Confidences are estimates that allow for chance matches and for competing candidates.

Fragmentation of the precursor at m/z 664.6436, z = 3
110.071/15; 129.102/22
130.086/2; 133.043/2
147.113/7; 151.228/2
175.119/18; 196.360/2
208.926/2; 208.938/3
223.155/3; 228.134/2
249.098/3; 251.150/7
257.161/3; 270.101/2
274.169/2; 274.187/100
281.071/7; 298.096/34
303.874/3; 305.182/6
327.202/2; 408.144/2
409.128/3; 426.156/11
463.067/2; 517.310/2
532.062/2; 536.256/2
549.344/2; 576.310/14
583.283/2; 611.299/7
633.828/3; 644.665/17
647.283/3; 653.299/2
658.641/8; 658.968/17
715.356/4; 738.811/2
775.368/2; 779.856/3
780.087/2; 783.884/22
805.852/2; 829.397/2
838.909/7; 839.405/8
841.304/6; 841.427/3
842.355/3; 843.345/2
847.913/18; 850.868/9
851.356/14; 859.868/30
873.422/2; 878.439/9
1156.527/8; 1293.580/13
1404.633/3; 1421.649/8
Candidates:
1. C(cam)HQHYDLSYRN(deam)KDVR (very likely)
PTMs: carbamidomethylation on C1 and deamidation on N11
Formula: C84H126N28O27S
Precursor error: +1.1 ppm
Intensity explained: 68%
Bond coverage: 9 of 14
From protein: Myomesin-1 (MYOM1, P52179)
Location: 9-23
Stretches of unproven order: L7-N11, K12-D13
Assignments: 274.19 (y2), 298.10 (b2), 859.87 (b13^2+), 783.88 (y12^2+), 175.12 (y1), 847.91 (y13^2+), 658.97 (parent-NH3^3+), 110.07 (imm. H), 851.36 (b13-NH3^2+), 576.31 (y9^2+), 426.16 (b3), 850.87 (b13-H2O^2+), 839.41 (y13-NH3^2+), 658.64 (parent-H2O^3+), 838.91 (y13-H2O^2+), 611.30 (y14^3+), 841.30 (b6), 715.36 (y11^2+), 633.83 (y10^2+), 257.16 (y2-NH3), 409.13 (b3-NH3), 270.10 (a2), 775.37 (y12-NH3^2+), 517.31 (y4), 408.14 (b3-H2O), 133.04 (a1)

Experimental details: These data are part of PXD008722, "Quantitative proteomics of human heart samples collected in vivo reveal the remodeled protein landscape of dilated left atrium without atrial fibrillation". Biological source: Homo sapiens. The sample: material: right atrium biopsy; clinical group: mitral valve regurgitation; fraction: 1. Protease used: trypsin. Measured on Q Exactive (HCD).